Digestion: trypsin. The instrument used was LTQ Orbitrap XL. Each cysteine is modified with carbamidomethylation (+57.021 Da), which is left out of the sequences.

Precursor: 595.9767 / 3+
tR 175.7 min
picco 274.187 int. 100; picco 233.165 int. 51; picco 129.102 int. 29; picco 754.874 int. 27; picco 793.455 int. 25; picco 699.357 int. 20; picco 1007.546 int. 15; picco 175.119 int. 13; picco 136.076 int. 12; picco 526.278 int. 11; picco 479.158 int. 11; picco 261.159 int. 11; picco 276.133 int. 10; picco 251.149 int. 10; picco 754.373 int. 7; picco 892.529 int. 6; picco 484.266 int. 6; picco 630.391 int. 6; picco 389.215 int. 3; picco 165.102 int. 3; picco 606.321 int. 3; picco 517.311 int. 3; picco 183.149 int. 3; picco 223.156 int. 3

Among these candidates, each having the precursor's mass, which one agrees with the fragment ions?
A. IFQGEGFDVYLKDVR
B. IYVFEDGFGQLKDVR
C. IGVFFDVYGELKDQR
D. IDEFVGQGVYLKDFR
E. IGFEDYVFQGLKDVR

Choice A (IFQGEGFDVYLKDVR). Matches (b and y ions) = 11 for A, 6 for B, 1 for C, 1 for D and 6 for E.

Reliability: confident
Fragment assignments:
136.076 imm(Y)
175.119 y_1
233.165 a_2
261.159 b_2
274.187 y_2
276.133 int FQ
389.215 b_3
517.311 y_4
606.321 y_10(2+)
630.391 y_5
699.357 b_12(2+)
754.373 y_13-18(2+)
754.874 y_13-17(2+)
793.455 y_6
892.529 y_7
1007.546 y_8